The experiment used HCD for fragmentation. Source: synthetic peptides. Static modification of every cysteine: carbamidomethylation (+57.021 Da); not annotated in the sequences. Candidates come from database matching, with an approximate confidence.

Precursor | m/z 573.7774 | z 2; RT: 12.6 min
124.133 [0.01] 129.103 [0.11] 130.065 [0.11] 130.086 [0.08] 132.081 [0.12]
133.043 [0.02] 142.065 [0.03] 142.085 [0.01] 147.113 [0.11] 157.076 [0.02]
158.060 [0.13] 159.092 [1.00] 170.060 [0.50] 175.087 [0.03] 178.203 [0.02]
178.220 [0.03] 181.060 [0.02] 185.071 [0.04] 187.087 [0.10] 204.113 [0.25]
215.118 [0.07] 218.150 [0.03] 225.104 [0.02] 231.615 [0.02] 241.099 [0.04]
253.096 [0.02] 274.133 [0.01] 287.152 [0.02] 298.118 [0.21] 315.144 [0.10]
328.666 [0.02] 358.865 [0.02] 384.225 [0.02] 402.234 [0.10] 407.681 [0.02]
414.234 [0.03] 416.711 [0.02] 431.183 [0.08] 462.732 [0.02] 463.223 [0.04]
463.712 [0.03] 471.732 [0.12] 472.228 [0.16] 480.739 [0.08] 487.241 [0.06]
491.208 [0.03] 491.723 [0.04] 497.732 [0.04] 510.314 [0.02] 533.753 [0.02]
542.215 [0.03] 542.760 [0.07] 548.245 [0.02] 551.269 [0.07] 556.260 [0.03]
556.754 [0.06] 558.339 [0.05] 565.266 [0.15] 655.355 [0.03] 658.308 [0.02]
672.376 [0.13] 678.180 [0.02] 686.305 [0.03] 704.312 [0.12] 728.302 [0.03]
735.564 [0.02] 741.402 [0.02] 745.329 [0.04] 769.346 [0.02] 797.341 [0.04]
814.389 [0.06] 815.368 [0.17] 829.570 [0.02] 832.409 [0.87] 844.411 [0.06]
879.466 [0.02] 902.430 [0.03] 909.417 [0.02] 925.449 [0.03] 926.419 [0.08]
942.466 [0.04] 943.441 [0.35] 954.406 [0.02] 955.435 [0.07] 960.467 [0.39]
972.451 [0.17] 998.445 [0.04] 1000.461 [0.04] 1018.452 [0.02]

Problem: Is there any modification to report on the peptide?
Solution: No, there is none to report.

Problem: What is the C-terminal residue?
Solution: K (lysine).

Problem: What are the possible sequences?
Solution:
1) WQCNRPSAK (high)

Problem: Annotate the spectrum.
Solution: 129.103 -> y1-H2O, 130.086 -> y1-NH3, 133.043 -> imm. C(cam), 147.113 -> y1, 159.092 -> imm. W, 218.150 -> y2, 287.152 -> a2, 298.118 -> b2-NH3, 315.144 -> b2, 384.225 -> y4-H2O, 402.234 -> y4, 416.711 -> y7++, 431.183 -> int. CNR, 471.732 -> y8-H2O++, 472.228 -> y8-NH3++, 480.739 -> y8++, 491.723 -> b8-H2O++, 558.339 -> y5, 565.266 -> parent-NH3++, 655.355 -> y6-NH3, 672.376 -> y6, 728.302 -> b5-NH3, 745.329 -> b5, 814.389 -> y7-H2O, 832.409 -> y7, 942.466 -> y8-H2O, 943.441 -> y8-NH3, 960.467 -> y8

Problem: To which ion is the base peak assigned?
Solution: At m/z 159.092: imm. W, corresponding to the immonium ion of tryptophan.

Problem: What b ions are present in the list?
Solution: b2 and b5.

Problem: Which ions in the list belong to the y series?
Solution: y1, y2, y4, y5, y6, y7 and y8.